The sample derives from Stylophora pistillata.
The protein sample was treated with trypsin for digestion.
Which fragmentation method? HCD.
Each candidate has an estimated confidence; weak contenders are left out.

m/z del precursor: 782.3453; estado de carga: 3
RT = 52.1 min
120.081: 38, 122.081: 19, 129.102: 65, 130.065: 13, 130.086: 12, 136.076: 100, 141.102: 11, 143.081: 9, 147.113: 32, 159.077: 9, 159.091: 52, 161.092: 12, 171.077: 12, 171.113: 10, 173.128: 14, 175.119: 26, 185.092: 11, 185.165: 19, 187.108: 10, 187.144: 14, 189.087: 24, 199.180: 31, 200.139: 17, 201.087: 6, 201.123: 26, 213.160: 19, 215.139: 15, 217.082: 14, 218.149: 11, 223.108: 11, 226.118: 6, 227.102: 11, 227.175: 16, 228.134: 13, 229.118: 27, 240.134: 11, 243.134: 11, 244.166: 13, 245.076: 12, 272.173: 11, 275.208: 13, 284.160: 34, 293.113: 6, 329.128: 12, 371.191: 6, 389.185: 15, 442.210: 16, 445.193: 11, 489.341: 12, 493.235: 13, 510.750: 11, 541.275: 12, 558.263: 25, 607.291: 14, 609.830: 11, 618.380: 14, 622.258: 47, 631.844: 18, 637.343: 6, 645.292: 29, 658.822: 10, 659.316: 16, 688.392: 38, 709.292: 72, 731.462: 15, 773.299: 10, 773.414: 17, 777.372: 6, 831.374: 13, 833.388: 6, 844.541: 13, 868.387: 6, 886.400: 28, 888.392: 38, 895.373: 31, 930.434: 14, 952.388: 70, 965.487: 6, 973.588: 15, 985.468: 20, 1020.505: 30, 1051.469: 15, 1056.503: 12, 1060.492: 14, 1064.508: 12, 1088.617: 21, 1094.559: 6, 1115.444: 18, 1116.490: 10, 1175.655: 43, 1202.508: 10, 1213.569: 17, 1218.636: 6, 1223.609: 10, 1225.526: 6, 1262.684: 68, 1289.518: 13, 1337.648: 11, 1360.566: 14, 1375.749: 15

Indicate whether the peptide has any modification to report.
Yes, record carbamidomethylation on C6 and oxidation on M19.

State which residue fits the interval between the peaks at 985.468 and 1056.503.
Gap: 71.035 | Match: alanine (A) | Residue mass: 71.037

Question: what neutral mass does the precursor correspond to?
2344.014 Da, which is the difference m/z − 1.00728 multiplied by 3.

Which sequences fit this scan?
LDESPC(cam)ALVASSYGWSGNM(ox)ER
Reliability: 0.99

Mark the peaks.
136.076 is imm Y | 709.292 is y6+ | 952.388 is y8+ | 159.091 is imm W | 622.258 is y5+ | 888.392 is y8-CH4SO+ | 895.373 is y7+ | 645.292 is y6-CH4SO+ | 886.400 is b8+ | 229.118 is b2+ | 175.119 is y1+ | 201.123 is a2+ | 558.263 is y5-CH4SO+ | 985.468 is b9+ | 1115.444 is y9+ | 442.210 is int. PC(cam)AL | 1360.566 is y12+ | 831.374 is y7-CH4SO+ | 1289.518 is y11+ | 1056.503 is b10+ | 329.128 is int. PC(cam)A | 445.193 is b4+ | 1202.508 is y10+ | 1225.526 is y11-CH4SO+ | 868.387 is b8-H2O+

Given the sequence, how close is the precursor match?
The calculated value is m/z 782.3439, and the resulting error is +1.7 ppm.

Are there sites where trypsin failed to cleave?
No missed sites.

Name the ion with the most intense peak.
The peak at m/z 136.076 is imm Y: the immonium ion of tyrosine.

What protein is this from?
Endoplasmin (Hsp90b1, A0A2B4RPD3), residues 669 to 689.